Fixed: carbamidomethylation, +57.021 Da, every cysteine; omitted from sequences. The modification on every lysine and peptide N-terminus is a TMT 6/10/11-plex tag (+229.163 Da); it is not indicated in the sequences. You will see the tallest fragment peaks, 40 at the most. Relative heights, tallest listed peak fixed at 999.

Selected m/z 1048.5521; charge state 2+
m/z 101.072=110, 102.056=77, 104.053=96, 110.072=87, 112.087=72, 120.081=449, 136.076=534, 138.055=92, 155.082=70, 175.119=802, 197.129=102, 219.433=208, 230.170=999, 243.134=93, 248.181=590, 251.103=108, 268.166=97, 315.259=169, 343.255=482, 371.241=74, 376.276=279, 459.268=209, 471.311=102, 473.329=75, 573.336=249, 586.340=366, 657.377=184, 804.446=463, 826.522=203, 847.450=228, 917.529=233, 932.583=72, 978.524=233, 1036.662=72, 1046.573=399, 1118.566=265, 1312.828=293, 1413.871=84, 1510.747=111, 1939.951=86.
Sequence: LQDFNVGDYIEAVLDR (confidence 90%)
Mods: only the fixed ones
Precursor mass error: +5.1 ppm
Intensity explained: 56%
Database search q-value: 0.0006
Protein match: Glycogen phosphorylase, brain form (PYGB, P11216)
Precursor neutral mass: 2095.090 Da
Ions assigned: {"y1": 175.119, "y5": 573.336, "y8": 978.524, "y13": 1510.747, "b1": 343.255, "b2": 471.311, "b3": 586.340, "b5": 847.450, "b8": 1118.566, "a1": 315.259, "int IE": 243.134, "immonium Q": 101.072, "immonium E": 102.056, "immonium R-NH3": 112.087, "immonium F": 120.081, "immonium Y": 136.076, "cleaved tag": 230.170}

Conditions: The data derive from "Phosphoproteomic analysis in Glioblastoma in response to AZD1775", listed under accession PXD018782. The biological source of the sample is Homo sapiens. Digestion: trypsin. Precursors were fragmented using HCD.